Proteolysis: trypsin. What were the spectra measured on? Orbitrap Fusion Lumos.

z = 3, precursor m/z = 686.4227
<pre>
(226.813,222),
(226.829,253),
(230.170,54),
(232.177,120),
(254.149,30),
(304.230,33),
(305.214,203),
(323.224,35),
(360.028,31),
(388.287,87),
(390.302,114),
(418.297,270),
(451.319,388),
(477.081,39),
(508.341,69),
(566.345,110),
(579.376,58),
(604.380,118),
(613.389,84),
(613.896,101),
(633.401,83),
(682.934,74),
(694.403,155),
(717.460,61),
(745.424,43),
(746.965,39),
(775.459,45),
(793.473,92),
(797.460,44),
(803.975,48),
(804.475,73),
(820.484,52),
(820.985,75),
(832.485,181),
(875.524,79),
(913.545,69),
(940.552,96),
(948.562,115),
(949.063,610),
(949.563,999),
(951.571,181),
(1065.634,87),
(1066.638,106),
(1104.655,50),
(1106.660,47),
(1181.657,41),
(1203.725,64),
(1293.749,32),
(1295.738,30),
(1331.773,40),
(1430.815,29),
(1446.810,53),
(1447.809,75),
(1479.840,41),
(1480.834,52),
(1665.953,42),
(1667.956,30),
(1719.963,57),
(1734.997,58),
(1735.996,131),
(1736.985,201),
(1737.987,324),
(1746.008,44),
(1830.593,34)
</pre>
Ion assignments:
305.21 → whole tag
390.30 → a1
418.30 → b1
451.32 → y1
566.35 → y2
604.38 → b2
613.39 → y5++
613.90 → y5++ M+1
694.40 → y3
717.46 → b3
775.46 → y4-H2O
793.47 → y4
803.98 → b8++
804.48 → b8++ M+1
820.48 → y8++
820.99 → y8++ M+1
832.49 → b4
Proposed peptide: (tmtpro)-LWLDK(tmtpro)VQDK(tmtpro)
Chance of being right: 0.99
Competing matches: none in contention
Mods: a TMTpro tag on the N-terminus, a TMTpro tag on K5 and a TMTpro tag on K9 | Formula: C77[13C]21H160N16[15N]6O24 | Monoisotopic mass: 2056.2502 Da | Error: -1.9 ppm | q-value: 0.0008 | Neutral mass: 2056.246 Da | Residues the ladder does not order: none